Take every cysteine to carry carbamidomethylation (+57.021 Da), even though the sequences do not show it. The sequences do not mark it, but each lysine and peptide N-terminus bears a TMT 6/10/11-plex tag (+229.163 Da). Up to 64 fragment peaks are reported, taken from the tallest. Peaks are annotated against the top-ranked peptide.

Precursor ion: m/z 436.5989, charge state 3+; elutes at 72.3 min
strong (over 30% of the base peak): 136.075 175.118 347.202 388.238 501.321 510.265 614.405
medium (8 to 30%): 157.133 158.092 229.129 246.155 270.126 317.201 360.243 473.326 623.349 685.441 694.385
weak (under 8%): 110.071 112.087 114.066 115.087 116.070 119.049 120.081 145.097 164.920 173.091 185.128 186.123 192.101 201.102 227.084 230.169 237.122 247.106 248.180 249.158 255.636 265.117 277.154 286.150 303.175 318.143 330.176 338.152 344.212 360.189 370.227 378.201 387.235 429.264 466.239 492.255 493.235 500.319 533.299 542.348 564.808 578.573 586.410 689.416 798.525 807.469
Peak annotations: 175.118 [y1], 246.155 [y2], 347.202 [y3], 510.265 [y4], 255.636 [y4 2+], 623.349 [y5], 694.385 [y6], 807.469 [y7], 317.201 [b1], 388.238 [b2], 501.321 [b3], 614.405 [b4], 685.441 [b5], 798.525 [b6], 158.092 [y1-NH3], 229.129 [y2-NH3], 330.176 [y3-NH3], 492.255 [y4-H2O], 493.235 [y4-NH3], 303.175 [y5-H2O 2+], 370.227 [b2-H2O], 360.243 [a2], 473.326 [a3], 586.410 [a4], 145.097 [int TA-CO], 157.133 [int AL-CO], 173.091 [int TA], 185.128 [int AL], 237.122 [int YT-CO], 247.106 [int YT-H2O], 249.158 [int LY-CO], 265.117 [int YT], 277.154 [int LY], 360.189 [int LYT-H2O], 378.201 [int LYT], 112.087 [Imm-R-NH3], 136.075 [Imm-Y], 230.169 [tag ion]
Candidate: SALLALYTAR
ID confidence: 99%
Could also be: nothing close
Elemental formula: C57[13C]4H103N14[15N]O16 | Theoretical neutral mass: 1306.7812 Da | Mass error: -4.8 ppm | Matched intensity: 88% | Backbone bonds with an ion: 9 of 9 | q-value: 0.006 | From protein: Type II inositol 3,4-bisphosphate 4-phosphatase (Inpp4b, Q6P1Y8) | Position in protein: 451-460 | Organism: Mus musculus | Order not shown by the fragments: none

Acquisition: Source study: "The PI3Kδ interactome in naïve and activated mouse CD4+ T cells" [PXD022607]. organism=Mus musculus. Digestion of the proteins employed trypsin. These are HCD spectra acquired on Q Exactive Plus.